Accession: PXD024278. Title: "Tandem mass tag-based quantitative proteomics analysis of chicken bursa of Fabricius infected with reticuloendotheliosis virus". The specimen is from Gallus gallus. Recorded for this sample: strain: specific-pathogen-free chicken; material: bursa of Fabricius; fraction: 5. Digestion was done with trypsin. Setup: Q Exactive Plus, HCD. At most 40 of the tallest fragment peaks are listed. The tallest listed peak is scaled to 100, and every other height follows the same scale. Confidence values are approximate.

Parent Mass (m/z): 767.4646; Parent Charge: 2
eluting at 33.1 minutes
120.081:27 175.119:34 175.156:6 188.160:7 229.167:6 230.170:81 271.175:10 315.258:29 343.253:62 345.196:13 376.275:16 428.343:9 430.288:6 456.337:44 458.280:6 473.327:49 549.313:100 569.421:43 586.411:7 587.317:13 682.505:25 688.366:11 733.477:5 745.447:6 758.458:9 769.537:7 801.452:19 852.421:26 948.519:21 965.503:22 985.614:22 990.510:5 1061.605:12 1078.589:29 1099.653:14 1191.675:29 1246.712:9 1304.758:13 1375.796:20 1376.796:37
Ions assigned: y(1) +R 175.119; y(5) 549.313; y(8) +STN(+0.98) 852.421; y(9) +I 965.503; y(10) +L 1078.589; y(11) +I 1191.675; b(1) +(+229.16)-L 343.253; b(2) +I 456.337; b(3) +L 569.421; b(4) +I 682.505; b(5) +S 769.537; b(7) +TN(+0.98) 985.614; b(9) +GG 1099.653; b(10) +F 1246.712; y(2)-NH3 271.175; a(1) 315.258; a(2) 428.343; parent-H2O²⁺ 758.458; imm. F 120.081; tag ion 230.170
Peptide: (+229.16)-LILISTN(+0.98)GGFIR
Conf.: 99%
Mods: a TMT 6/10/11-plex tag on the N-terminus and deamidation on N7 | Elemental formula: C68[13C]4H121N16[15N]O19 | Error: +1.1 ppm | Intensity explained: 69% | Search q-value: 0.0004 | Order not fixed by the main ion series: T6-N7